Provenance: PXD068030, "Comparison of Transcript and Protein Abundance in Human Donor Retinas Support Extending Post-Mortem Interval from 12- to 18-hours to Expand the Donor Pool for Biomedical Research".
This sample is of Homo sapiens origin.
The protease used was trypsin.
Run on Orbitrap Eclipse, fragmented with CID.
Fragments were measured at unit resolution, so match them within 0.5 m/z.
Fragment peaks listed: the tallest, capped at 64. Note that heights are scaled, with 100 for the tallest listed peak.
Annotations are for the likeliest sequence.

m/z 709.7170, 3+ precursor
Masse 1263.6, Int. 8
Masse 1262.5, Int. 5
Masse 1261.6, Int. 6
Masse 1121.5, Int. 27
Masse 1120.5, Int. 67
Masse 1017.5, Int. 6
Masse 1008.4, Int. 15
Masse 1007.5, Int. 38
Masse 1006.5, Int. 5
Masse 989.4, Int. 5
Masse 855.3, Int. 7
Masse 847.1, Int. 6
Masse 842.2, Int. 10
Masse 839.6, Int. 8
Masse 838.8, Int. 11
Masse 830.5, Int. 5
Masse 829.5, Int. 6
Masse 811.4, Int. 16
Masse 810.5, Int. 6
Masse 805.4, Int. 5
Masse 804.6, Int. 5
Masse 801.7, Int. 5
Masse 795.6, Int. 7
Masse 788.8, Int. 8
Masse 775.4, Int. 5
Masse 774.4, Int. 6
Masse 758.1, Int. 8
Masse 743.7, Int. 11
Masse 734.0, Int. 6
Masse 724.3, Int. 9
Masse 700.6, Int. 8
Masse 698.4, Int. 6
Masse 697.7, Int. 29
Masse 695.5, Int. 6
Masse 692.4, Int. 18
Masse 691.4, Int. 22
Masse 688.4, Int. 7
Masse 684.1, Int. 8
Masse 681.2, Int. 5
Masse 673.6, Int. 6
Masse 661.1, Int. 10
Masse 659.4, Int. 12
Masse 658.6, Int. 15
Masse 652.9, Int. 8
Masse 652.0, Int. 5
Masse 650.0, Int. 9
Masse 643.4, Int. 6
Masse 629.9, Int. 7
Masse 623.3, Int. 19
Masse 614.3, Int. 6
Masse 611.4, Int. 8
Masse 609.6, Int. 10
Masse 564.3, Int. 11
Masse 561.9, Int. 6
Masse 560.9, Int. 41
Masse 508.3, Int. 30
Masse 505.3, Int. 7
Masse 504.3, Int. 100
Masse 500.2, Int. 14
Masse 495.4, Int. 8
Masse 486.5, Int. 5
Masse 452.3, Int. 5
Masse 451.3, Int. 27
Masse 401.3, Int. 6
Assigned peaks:
y1	451.3
y2	508.3
y3	623.3
y4	724.3
y5	811.4
y7(2+)	504.3
b7(2+)	609.6
b8(2+)	658.6
b12(2+)	838.8
b8-H2O(2+)	650.0
b6(2+) or y8(2+)	560.9
b5 or y7	1007.5
b6 or y8	1120.5
y1+i	452.3
Candidate: [TMTpro]-WSNWEIPVSTDGK[TMTpro], probability 99%
Modifications: a TMTpro tag on the N-terminus and a TMTpro tag on K13 | Calculated mass: 2126.1293 Da | Error: -0.1 ppm | Bonds covered: 7 of 12 | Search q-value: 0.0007 | Neutral mass: 2126.129 Da